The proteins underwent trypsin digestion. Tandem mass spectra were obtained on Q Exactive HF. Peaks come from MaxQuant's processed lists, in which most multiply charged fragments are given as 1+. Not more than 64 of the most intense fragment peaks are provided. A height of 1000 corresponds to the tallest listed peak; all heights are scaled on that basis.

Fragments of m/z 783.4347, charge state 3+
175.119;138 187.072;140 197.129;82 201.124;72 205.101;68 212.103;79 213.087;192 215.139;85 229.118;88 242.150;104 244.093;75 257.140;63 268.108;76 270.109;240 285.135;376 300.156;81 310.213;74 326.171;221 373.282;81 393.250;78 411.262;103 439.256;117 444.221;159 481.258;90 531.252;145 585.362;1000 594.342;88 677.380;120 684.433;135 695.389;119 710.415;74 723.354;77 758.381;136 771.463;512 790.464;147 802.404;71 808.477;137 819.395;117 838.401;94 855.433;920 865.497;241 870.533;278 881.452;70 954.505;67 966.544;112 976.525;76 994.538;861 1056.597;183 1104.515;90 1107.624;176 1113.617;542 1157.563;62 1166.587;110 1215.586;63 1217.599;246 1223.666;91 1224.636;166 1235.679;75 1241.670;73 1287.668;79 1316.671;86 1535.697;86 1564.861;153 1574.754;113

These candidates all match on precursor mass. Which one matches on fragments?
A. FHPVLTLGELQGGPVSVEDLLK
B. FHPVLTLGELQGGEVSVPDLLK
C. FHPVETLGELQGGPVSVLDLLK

(B)

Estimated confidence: secure
Peak identities:
int. GE	187.072
int. PV	197.129
int. EV-CO	201.124
int. PD	213.087
int. LT	215.139
int. EV	229.118
int. LQ	242.150
int. GGE	244.093
a2	257.140
b2	285.135
int. LGE	300.156
int. PVL	310.213
int. PDL	326.171
y3	373.282
int. PVLT	411.262
int. PDLL	439.256
b4	481.258
y5	585.362
b5	594.342
b6-H2O	677.380
y6	684.433
b6	695.389
y7	771.463
b7-H2O	790.464
b7	808.477
b8	865.497
y8	870.533
a9	966.544
b9-H2O	976.525
b9	994.538
y10	1056.597
b10	1107.624
y11	1113.617
y12-H2O	1223.666
b11	1235.679
y12	1241.670